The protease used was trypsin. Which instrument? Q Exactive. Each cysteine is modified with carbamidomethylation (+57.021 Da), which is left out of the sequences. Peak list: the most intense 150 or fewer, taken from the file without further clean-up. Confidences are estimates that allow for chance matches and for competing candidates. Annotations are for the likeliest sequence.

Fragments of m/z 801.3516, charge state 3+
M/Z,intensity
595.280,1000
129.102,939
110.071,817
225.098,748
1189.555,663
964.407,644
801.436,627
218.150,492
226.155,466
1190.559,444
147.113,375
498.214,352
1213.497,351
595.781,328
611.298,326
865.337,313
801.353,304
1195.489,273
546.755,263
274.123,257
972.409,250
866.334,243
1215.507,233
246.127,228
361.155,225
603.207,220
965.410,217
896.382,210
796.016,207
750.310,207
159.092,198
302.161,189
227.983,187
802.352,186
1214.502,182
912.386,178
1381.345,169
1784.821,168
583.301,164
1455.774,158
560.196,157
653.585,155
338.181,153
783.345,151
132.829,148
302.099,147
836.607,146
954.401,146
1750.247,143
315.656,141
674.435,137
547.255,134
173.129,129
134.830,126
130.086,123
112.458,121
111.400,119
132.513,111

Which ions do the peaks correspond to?
147.113 y(1), 218.150 y(2), 750.310 y(6), 865.337 y(7), 964.407 y(8), 546.755 y(9)(2+), 1189.555 y(10), 595.280 y(10)(2+), 896.382 y(15)(2+), 225.098 b(2), 338.181 b(3), 498.214 b(4), 611.298 b(5), 783.345 b(7), 912.386 b(8), 1213.497 b(10), 129.102 y(1)-H2O, 130.086 y(1)-NH3, 1195.489 b(10)-H2O, 583.301 a(5), 801.353 precursor(3+), 226.155 internal PK, 246.127 internal IC-CO, 274.123 internal IC, 302.099 internal N[Deamidated]GE, 361.155 internal SIC, 110.071 immonium H, 159.092 immonium W, 547.255 y(9)(2+) isotope, 595.781 y(10)(2+) isotope, 866.334 y(7) isotope, 965.410 y(8) isotope, 1190.559 y(10) isotope, 1214.502 b(10) isotope, 1215.507 b(10) 2nd isotope

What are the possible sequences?
#1 HSICIN[Deamidated]GEWDPKVDCNEEAK - 90%